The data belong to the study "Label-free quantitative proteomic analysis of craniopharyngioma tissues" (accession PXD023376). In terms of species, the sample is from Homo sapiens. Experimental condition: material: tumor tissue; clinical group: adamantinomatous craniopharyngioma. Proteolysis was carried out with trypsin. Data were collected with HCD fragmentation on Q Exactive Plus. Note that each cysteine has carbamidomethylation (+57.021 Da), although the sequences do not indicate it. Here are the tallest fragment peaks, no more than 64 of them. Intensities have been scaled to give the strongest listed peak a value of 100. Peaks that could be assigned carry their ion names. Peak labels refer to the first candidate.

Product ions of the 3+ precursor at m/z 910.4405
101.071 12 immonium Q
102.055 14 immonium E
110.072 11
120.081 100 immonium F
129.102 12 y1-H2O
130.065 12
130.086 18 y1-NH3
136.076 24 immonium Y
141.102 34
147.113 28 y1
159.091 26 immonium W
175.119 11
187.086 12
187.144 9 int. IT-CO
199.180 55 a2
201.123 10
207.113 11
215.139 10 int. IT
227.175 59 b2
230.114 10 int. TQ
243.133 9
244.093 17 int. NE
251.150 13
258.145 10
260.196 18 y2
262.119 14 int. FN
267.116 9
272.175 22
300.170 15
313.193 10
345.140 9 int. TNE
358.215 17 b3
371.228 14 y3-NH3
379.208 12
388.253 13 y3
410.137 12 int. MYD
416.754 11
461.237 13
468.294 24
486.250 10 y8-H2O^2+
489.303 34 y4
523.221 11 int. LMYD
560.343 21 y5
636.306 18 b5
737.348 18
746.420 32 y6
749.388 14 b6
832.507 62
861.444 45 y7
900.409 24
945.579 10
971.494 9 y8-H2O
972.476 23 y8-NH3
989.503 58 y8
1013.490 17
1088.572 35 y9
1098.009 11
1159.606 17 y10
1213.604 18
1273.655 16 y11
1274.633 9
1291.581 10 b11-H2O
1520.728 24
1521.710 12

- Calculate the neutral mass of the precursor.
  2728.300 Da, found by subtracting 1.00728 from the m/z and multiplying the difference by 3.

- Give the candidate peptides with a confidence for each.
  ILMYDITNEESFNAVQDWATQIK
Reliability: very strong, 99%

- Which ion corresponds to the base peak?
  m/z 120.081 = immonium F; the immonium ion of phenylalanine.

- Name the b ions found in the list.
  b2, b3, b5 and b6.